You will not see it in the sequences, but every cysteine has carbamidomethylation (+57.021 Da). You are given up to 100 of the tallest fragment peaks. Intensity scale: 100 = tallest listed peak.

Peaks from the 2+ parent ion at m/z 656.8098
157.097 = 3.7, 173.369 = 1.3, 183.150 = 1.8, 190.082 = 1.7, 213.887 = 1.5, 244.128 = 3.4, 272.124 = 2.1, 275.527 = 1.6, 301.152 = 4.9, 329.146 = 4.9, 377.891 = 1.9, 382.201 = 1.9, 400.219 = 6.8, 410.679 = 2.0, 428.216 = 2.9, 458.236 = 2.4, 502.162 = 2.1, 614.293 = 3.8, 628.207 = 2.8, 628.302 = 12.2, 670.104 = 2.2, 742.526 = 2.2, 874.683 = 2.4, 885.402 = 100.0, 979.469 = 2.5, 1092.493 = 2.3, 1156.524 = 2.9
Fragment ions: 157.097 is b2, 244.128 is a3, 272.124 is b3, 301.152 is a4, 329.146 is b4, 400.219 is a5, 428.216 is b5, 458.236 is y4, 628.302 is y6, 885.402 is y9, 1156.524 is y12
Best hit: GVDGVP(+15.99)GSP(+15.99)GP(+15.99)P(+15.99)GR (40%)
Neutral mass: 1311.605 Da

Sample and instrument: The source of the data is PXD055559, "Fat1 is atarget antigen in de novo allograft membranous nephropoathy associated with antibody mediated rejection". Material from Homo sapiens was analysed. The study searched for the target antigen of PLA2R-negative de novo membranous nephropathy in kidney allografts by laser microdissection of glomeruli and mass spectrometry. Glomeruli from de novo membranous nephropathy cases with concurrent antibody-mediated rejection were analysed. Sample conditions: material: kidney allograft glomeruli (laser-microdissected, FFPE). The protein sample was treated with trypsin for digestion. Data acquired on Q Exactive.